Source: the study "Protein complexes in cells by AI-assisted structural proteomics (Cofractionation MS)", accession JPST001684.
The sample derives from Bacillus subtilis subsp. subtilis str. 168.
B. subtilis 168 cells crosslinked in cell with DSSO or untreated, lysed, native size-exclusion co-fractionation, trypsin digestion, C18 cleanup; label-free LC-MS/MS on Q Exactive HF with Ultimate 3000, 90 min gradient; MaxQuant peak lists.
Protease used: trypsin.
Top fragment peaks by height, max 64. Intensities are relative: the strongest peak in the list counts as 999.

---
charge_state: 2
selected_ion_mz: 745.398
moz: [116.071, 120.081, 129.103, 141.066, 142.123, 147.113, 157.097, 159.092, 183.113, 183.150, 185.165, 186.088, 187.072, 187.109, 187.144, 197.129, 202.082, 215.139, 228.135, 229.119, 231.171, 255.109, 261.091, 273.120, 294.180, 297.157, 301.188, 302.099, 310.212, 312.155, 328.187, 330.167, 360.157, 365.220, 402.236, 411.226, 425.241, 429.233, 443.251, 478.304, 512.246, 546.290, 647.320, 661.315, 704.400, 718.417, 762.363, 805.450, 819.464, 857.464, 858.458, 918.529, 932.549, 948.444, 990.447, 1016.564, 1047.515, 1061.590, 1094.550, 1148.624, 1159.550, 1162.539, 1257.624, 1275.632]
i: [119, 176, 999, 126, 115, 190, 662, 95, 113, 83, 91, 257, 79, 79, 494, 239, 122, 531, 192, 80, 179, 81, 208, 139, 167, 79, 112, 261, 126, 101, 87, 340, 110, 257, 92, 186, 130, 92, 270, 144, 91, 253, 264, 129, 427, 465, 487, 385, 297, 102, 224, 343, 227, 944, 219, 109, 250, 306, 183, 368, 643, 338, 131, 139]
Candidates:
  GVANSE[Methyl]LTPELAFK - 0.70
  GVANSELTPE[Methyl]LAFK - 0.20
Localization is not certain.
Source protein: Phosphoglucosamine mutase (glmM, O34824)
Location: 12-25
Precursor neutral mass: 1488.781 Da
Fragment annotation for the leading candidate:
120.081,imm(F)
129.103,a2
147.113,y1
157.097,b2
228.135,b3
255.109,internal-ANS-H2O
273.120,internal-ANS
294.180,y2
365.220,y3
411.226,internal-PELA
478.304,y4
704.400,y6
805.450,y7
918.529,y8
1061.590,y9
1148.624,y10